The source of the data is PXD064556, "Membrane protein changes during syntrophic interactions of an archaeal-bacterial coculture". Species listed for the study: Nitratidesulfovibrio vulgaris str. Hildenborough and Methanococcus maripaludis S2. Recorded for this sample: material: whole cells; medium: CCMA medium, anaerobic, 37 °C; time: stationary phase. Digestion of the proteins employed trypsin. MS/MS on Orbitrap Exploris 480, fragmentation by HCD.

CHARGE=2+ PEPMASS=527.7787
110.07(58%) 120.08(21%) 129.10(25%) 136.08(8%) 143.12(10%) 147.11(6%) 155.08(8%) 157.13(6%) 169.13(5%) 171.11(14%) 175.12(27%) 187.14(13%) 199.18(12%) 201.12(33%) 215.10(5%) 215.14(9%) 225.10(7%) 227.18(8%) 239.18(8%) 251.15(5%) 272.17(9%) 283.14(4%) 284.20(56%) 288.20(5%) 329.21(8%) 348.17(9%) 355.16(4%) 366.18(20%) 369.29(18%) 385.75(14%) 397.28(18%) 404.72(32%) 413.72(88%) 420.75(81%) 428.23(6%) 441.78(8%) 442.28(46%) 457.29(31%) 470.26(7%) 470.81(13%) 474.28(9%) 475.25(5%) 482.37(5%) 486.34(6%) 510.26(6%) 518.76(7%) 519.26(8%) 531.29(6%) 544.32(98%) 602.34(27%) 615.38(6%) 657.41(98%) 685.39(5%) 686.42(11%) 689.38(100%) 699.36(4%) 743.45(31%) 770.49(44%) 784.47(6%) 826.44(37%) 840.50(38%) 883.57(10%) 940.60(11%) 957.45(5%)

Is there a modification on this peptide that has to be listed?
No modification to report.

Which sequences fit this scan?
* DIHSQWLR | very high

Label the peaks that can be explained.
immonium H = 110.07, y_1+ = 175.12, a_2+ = 201.12, y_2+ = 288.20, b_3-H2O+ = 348.17, b_3+ = 366.18, y_6-H2O++ = 404.72, y_6++ = 413.72, y_7++ = 470.26, y_3+ = 474.28, prec-NH3++ = 519.26, y_5+ = 689.38, y_6+ = 826.44
Further peaks fit a co-eluting peptide: LGLLLSGKPR, charge 2, m/z 527.35; its peaks: b_2+ = 171.11, y_2+ = 272.17, b_3+ = 284.20, b_4+ = 397.28, y_4+ = 457.29, y_5+ = 544.32, y_6+ = 657.41, y_7+ = 770.49, y_8+ = 883.57, y_9+ = 940.60